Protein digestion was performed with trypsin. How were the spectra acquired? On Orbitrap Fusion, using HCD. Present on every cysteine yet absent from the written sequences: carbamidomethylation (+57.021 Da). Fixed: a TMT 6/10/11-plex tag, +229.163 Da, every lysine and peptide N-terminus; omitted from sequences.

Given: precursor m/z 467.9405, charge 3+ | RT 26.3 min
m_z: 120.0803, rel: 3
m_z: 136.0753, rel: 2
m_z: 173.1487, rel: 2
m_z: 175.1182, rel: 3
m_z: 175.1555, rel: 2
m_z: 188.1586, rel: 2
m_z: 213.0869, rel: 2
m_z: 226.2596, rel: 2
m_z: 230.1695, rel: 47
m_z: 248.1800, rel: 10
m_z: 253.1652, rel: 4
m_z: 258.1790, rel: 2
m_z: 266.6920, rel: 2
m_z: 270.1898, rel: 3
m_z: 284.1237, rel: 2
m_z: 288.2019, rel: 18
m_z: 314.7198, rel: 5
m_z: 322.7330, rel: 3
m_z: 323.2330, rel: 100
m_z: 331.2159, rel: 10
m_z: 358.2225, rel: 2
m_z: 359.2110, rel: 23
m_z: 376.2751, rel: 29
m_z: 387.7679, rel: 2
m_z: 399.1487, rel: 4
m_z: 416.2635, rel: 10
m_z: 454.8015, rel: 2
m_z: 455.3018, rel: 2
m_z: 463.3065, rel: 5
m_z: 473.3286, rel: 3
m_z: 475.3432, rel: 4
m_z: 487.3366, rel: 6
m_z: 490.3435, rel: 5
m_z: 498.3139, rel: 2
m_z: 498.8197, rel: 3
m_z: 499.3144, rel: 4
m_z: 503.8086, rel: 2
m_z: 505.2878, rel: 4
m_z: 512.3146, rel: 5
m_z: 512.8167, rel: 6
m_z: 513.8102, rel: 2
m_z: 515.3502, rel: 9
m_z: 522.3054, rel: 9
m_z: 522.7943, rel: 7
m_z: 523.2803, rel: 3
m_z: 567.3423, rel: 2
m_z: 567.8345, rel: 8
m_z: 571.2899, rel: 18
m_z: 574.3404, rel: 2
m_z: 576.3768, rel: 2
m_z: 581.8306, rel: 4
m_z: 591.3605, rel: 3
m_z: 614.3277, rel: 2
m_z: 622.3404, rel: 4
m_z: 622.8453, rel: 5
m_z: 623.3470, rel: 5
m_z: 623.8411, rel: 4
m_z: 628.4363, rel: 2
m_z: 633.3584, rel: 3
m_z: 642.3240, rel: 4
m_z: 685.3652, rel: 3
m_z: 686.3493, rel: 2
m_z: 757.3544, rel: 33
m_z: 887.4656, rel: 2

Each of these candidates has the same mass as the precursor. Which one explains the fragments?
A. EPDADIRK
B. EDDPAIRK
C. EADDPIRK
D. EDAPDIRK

Which one? A, EPDADIRK. The b and y ions that match come to 9 for A, 6 for B, 6 for C and 7 for D.

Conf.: 0.99
Peak annotations:
213.09: internal PD
230.17: whole tag
258.18: y2-NH3++
266.69: y2++
270.19: internal IR
284.12: internal PDA
314.72: y3-NH3++
323.23: y3++
331.22: a1
359.21: b1
376.28: y1
399.15: internal PDAD
416.26: y5++
515.35: y2-NH3
522.31: y7++
571.29: b3
628.44: y3-NH3
642.32: b4
757.35: b5